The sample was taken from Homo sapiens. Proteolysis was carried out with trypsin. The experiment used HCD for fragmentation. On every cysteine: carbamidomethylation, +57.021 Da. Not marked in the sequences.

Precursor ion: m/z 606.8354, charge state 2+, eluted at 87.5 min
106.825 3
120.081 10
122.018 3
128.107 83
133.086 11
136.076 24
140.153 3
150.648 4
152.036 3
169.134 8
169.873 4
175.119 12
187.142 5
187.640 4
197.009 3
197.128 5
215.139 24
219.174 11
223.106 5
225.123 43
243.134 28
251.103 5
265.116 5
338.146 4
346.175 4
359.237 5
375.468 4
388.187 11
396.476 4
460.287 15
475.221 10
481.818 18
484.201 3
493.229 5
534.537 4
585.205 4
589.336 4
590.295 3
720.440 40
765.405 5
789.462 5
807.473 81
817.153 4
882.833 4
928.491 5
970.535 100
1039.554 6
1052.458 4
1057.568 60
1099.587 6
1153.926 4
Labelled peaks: 175.119: y1 +R, 359.237: y3 +AL, 460.287: y4 +T, 720.440: y6 +LF, 807.473: y7 +S, 970.535: y8 +Y, 1057.568: y9 +S, 243.134: b2 +(ac)-IS, 493.229: b4 +YS, 789.462: y7-H2O, 1039.554: y9-H2O, 225.123: b2-H2O, 388.187: b3-H2O, 475.221: b4-H2O, 128.107: a1, 215.139: a2, 223.106: int. SY-CO, 251.103: int. SY, 120.081: immonium F, 136.076: immonium Y
Best match: (ac)-ISYSLFTALR
Estimated probability: 99%
Other contenders: n/a
Precursor mass error: +1.0 ppm; Cleavages seen: 7 of 9; Source protein: Very-long-chain 3-oxoacyl-CoA reductase (HSD17B12, Q53GQ0); Residues: 26-35; Taxon: Homo sapiens; Precursor neutral mass: 1211.656 Da